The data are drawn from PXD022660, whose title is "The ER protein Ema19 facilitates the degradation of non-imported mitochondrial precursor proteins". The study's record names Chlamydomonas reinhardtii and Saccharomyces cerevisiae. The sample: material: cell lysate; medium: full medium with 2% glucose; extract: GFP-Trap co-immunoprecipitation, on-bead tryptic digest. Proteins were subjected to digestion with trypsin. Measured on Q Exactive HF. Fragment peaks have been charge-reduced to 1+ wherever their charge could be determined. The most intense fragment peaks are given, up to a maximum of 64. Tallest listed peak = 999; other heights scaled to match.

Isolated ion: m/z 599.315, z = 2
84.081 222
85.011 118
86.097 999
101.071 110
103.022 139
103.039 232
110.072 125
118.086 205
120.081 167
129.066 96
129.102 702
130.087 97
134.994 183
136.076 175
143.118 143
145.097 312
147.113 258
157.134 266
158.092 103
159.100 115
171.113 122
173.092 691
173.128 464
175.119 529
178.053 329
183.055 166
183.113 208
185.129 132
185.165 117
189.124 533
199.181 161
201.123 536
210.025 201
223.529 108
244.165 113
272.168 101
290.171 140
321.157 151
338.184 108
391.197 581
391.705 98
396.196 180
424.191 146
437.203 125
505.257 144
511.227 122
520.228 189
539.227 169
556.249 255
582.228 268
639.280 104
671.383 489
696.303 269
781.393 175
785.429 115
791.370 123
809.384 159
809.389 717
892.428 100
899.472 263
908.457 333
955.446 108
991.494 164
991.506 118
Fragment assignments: 118.086 (y1), 189.124 (y2), 290.171 (y3), 129.066 (b2), 424.191 (b5), 511.227 (b6), 639.280 (b7), 696.303 (b8), 809.389 (b9), 908.457 (b10), 505.257 (b11++), 171.113 (y2-H2O), 791.370 (b9-H2O), 396.196 (b9-H2O++), 991.494 (b11-H2O), 101.071 (a2), 781.393 (a9), 86.097 (imm L/I), 110.072 (imm H)
Best candidate: GATGHSQGLVTAV
ID confidence: secure, 99%
Could also be: none in contention
PTMs: none; Theoretical neutral mass: 1196.6149 Da; Cleavages seen: 9 of 12; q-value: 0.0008; Protein match: Fatty acid synthase subunit beta (FAS1, P07149); Specificity: one end was not made by the enzyme